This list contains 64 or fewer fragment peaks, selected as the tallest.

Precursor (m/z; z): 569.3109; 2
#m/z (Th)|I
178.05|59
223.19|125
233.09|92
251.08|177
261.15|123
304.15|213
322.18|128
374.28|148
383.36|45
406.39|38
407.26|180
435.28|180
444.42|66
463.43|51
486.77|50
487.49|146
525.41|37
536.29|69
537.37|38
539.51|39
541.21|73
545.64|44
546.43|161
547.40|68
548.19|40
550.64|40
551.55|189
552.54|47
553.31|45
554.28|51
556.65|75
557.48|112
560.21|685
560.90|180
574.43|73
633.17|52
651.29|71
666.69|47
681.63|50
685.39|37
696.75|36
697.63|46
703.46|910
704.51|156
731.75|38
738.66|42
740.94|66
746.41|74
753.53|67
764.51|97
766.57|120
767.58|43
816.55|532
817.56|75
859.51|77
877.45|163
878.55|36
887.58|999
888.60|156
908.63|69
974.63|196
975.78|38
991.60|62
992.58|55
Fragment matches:
a2	223.19
b2-H2O	233.09
b2	251.08
y2	261.15
b3-H2O	304.15
b3	322.18
y3	374.28
a4	407.26
b4	435.28
y8^2	444.42
y4	487.49
a5	536.29
y5-NH3	557.48
precursor-H2O^2	560.21
y5	574.43
b6	651.29
y6-H2O	685.39
y6	703.46
y6+i	704.51
b7-H2O	746.41
b7	764.51
y7	816.55
y7+i	817.56
b8-H2O	859.51
b8	877.45
b8+i	878.55
y8	887.58
y8+i	888.60
y9	974.63
y9+i	975.78
b9	991.60
Candidate: YSALESLLNK (confidence 99%)
Mods: none
Formula: C51H84N12O17
Calculated monoisotopic mass: 1136.6077 Da
Precursor neutral mass: 1136.607 Da

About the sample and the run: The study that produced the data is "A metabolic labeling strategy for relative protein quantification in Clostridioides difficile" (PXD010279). The specimen is from Clostridioides difficile 630. Enzyme used for proteolysis: trypsin. Fragmentation: CID; instrument: LTQ Orbitrap Velos. MS2 resolution: low (0.5 m/z tolerance).